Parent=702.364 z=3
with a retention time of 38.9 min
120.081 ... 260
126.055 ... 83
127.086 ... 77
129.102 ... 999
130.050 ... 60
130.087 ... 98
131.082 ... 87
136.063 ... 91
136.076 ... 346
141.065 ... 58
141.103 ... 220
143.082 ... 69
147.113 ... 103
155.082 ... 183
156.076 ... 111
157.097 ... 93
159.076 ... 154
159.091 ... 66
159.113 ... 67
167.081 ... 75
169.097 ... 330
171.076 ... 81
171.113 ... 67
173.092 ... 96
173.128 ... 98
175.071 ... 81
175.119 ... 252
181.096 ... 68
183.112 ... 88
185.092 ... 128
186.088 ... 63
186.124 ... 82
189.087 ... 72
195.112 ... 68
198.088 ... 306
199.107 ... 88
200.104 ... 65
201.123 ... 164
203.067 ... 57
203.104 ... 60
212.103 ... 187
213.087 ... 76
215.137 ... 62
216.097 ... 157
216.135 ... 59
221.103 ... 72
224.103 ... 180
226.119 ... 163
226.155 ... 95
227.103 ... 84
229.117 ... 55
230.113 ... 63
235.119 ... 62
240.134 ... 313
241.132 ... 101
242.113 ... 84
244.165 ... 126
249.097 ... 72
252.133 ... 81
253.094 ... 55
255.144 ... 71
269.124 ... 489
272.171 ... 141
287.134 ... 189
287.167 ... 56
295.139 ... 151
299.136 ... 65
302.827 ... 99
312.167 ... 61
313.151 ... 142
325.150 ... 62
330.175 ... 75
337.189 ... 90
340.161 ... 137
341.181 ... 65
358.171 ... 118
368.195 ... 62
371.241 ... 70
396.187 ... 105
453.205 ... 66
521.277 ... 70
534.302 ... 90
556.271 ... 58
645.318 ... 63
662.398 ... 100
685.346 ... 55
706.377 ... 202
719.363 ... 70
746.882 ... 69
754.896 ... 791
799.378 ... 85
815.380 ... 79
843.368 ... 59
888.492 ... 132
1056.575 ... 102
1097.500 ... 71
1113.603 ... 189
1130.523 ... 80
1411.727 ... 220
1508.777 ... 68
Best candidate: GASAAPAAPPSNGPAPEKYVPR
Probability: 99%
PTMs: none
Calculated monoisotopic mass: 2104.0702 Da
Share of listed intensity explained: 42%
Measured neutral mass: 2104.070 Da
Cleavage: one end was not made by the enzyme
Order taken from the database: G1-S3, P6-A8, P10-N12, P14-A15, P16-E17
Assigned peaks:
  136.076 Imm-Y
  175.119 y1
  186.124 y3++
  198.088 b3-H2O
  212.103 internal ASA-H2O
  216.097 b3
  226.119 internal GPA
  230.113 internal ASA
  240.134 internal AAP
  255.144 y2-NH3
  269.124 b4-H2O
  272.171 y2
  287.134 b4
  299.136 internal PSN
  330.175 a5
  337.189 internal PAAP
  340.161 b5-H2O
  358.171 b5
  371.241 y3
  396.187 internal PPSN
  453.205 internal PPSNG
  534.302 y4
  662.398 y5
  706.377 y13++
  754.896 y14++
  888.492 y7
  1056.575 y9
  1113.603 y10
  1411.727 y13
  1508.777 y14

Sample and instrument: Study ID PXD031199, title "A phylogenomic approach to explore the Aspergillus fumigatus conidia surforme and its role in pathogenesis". Sample details: material: conidial surface peptides (trypsin shaving); medium: potato dextrose agar. Protein digestion was performed with trypsin. The peptides were measured on Q Exactive HF.